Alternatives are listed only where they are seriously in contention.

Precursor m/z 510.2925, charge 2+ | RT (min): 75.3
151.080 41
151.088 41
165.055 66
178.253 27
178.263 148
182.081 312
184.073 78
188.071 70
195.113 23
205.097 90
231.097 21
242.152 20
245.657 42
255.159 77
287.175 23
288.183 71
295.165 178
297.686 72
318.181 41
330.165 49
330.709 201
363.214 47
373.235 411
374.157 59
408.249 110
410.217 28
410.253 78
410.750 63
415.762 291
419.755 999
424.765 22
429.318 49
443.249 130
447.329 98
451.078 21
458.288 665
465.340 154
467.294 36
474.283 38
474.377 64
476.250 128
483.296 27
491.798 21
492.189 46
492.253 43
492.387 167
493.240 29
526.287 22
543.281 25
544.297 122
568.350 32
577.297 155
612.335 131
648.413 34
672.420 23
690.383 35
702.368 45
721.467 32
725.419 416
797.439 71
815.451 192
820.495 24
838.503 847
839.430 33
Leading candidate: LQAADILLY
P(correct): 0.45
Other possibilities: IDVQVGLLY - 0.40; LEGQIAILY - 0.10
More than one peptide fits the precursor and some of the fragments.
Fragment annotation under the best match:
ion	m/z
y1 +Y	182.081
y2 +L	295.165
y3 +L	408.249
b2 +LQ	242.152
b6	612.335
b7 +L	725.419
b8 +L	838.503
b8-H2O	820.495
Further peaks fit a co-eluting peptide: TEVITGTLW [z=2] - y1 205.097, b2 231.097, y2 318.181, b3 330.165, b4 443.249, y4 476.250, b5 544.297, y5 577.297, y6 690.383, b7 702.368, b8 815.451

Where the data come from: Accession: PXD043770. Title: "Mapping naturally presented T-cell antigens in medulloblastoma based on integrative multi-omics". The material is from Homo sapiens. Sample conditions: material: brain tumor tissue; clinical group: medulloblastoma; extract: HLA class I immunoprecipitation (W6/32). Sample preparation did not include digestion with a protease. Run on Orbitrap Fusion Lumos, fragmented with CID.